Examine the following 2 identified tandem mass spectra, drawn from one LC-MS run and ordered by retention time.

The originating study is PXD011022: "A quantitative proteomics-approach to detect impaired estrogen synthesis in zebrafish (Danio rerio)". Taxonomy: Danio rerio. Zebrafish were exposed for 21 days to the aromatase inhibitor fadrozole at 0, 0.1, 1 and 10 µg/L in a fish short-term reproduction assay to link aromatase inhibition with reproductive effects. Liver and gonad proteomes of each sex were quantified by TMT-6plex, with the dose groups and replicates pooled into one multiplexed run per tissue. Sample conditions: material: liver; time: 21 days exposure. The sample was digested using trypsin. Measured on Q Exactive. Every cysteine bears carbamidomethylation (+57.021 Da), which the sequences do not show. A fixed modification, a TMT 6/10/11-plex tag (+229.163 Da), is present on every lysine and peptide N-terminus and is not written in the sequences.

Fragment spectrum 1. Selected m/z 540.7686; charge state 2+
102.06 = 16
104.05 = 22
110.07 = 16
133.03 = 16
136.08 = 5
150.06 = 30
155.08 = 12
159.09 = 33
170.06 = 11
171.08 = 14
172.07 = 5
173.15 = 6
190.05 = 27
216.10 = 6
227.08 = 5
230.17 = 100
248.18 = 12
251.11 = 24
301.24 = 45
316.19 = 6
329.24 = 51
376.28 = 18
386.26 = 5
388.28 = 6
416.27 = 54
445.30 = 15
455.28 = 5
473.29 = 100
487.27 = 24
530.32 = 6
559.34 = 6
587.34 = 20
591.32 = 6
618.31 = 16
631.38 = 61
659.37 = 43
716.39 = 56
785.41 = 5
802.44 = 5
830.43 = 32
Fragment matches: 150.06: y1 | 251.11: y2 | 329.24: b1 | 416.27: b2 | 473.29: b3 | 659.37: b4 | 716.39: b5 | 830.43: b6 | 455.28: b3-H2O | 301.24: a1 | 388.28: a2 | 445.30: a3 | 631.38: a4 | 802.44: a6 | 172.07: int(GN) | 216.10: int(NT) | 104.05: imm M | 159.09: imm W | 230.17: cleaved tag
ID: VSGWGNTM
Estimated confidence: 0.99
Mods: only the fixed ones
Formula: C44[13C]4H74N11[15N]O14S
Calculated monoisotopic mass: 1079.5273 Da
Cleavage: one end was not made by the enzyme
Residues the ladder does not order: none

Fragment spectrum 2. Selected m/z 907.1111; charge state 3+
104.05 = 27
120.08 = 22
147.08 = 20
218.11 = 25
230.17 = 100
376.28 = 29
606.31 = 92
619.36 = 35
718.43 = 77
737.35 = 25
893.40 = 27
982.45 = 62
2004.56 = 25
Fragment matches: 376.28: y1 | 619.36: y3 | 718.43: y4 | 606.31: b4 | 737.35: b5 | 982.45: b8 | 893.40: b7-H2O | 104.05: imm M | 120.08: imm F | 230.17: cleaved tag
ID: GGFDMSSALAGGDNGFGMVVNEK as its M+1 isotope
Estimated confidence: 0.85
Mods: only the fixed ones
Formula: C111[13C]8H186N28[15N]2O38S2
Calculated monoisotopic mass: 2717.3195 Da
Residues the ladder does not order: G1-D4, S6-A8, L9-V19, N21-E22